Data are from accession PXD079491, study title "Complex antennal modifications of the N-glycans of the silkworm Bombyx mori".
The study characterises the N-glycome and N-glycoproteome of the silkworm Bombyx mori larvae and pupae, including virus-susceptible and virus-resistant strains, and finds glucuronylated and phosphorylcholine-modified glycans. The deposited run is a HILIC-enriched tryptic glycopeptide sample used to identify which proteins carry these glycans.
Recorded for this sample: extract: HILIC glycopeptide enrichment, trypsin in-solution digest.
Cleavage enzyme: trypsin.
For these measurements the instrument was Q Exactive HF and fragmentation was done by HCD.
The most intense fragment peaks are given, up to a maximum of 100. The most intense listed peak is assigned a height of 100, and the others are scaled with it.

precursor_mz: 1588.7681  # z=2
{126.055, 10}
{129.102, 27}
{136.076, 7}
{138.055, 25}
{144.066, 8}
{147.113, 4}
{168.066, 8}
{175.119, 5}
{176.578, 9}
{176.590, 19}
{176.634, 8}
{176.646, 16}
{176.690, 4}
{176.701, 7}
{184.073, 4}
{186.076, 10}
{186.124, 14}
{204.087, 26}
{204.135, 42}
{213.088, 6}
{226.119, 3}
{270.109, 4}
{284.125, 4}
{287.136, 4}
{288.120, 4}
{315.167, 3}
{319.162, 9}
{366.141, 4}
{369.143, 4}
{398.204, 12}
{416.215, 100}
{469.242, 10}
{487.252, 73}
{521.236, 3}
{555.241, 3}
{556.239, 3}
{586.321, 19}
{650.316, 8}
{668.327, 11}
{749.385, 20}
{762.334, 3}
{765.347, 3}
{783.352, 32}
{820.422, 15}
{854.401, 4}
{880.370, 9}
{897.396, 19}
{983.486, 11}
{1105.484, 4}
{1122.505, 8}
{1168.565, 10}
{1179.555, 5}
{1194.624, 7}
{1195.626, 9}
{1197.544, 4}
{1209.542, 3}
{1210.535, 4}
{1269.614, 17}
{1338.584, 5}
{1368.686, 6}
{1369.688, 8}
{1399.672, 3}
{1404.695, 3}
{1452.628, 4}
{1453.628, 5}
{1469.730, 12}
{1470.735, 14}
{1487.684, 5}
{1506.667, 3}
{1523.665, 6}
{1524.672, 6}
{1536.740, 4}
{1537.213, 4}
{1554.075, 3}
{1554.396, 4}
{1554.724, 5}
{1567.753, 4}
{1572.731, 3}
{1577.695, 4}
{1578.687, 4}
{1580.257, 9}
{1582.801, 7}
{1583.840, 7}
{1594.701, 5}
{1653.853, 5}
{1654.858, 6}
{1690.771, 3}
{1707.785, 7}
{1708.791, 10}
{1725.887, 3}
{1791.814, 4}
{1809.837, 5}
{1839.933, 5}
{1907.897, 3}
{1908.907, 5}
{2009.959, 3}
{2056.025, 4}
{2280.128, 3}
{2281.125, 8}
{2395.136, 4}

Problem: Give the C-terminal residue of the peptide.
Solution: Residue: lysine (K).

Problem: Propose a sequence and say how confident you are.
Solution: [-17.0265]-QEEGKLDNPQSENAALTVTGQYAYVAPDGK
Estimated probability: 0.99

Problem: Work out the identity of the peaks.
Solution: y1-H2O (129.102) | immonium Y (136.076) | y1 (147.113) | y2-H2O (186.124) | y2 (204.135) | a2 (213.088) | internal-PQ (226.119) | internal-PDG (270.109) | internal-APD (284.125) | internal-TGQ (287.136) | internal-EGK (315.167) | y3 (319.162) | y4-H2O (398.204) | y4 (416.215) | y5-H2O (469.242) | y5 (487.252) | b5 (555.241) | internal-PQSEN (556.239) | y6 (586.321) | b6-H2O (650.316) | b6 (668.327) | y7 (749.385) | b7-H2O (765.347) | b7 (783.352) | y8 (820.422) | b16(2+) (854.401) | b8-NH3 (880.370) | b8 (897.396) | y9 (983.486) | b10-NH3 (1105.484) | b10 (1122.505) | y11 (1168.565) | b11 (1209.542) | b11+i (1210.535) | y12 (1269.614) | b12 (1338.584) | y13 (1368.686) | y13+i (1369.688) | b13 (1452.628) | b13+i (1453.628) | y14 (1469.730) | y14+i (1470.735) | b14 (1523.665) | b14+i (1524.672) | prec-NH3(2+) (1580.257) | y15 (1582.801) | b15 (1594.701) | y16 (1653.853) | y16+i (1654.858) | b16-NH3 (1690.771) | b16 (1707.785) | b16+i (1708.791) | b17-NH3 (1791.814) | b18 (1907.897) | b18+i (1908.907) | y22 (2280.128)

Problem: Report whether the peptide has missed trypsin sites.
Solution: 1 skipped, after K5.